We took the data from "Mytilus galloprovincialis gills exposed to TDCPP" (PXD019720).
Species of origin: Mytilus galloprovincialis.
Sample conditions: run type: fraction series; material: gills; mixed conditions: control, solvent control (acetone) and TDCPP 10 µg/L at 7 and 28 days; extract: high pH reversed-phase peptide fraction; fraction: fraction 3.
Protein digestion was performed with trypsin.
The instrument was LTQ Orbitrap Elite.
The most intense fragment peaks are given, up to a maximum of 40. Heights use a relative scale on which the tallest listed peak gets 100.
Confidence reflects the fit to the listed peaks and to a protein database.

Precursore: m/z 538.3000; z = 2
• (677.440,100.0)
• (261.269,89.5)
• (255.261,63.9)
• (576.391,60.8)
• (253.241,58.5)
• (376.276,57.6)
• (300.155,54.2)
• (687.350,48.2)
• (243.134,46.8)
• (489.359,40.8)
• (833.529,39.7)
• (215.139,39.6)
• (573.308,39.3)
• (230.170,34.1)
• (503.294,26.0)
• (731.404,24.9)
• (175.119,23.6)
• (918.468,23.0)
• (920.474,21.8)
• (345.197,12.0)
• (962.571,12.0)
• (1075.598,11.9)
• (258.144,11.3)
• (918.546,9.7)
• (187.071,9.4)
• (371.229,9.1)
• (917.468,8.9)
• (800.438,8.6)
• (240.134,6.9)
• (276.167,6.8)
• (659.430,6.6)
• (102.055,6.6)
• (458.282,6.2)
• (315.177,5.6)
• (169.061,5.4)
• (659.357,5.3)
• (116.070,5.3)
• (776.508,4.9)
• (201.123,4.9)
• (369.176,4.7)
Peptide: [TMT6plex]-DLDNLTR
Chance of being right: 0.99
Modified residues: a TMT 6/10/11-plex tag on the N-terminus
Chemical formula: C42[13C]4H79N12[15N]O16
Intensity explained: 23%
Bond coverage: 6 of 6
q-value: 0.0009
Protein: LTD domain-containing protein (MGAL_10B025541, A0A8B6BUK4)
Position in protein: 372-378
Neutral mass: 1074.585 Da
Stretches of unproven order: none
Fragment ions: {"y1": 175.119, "y2": 276.167, "y4": 503.294, "y6": 731.404, "b1": 345.197, "b2": 458.282, "b3": 573.308, "b4": 687.350, "b5": 800.438, "a4": 659.357, "precursor": 1075.598, "tag ion": 230.170}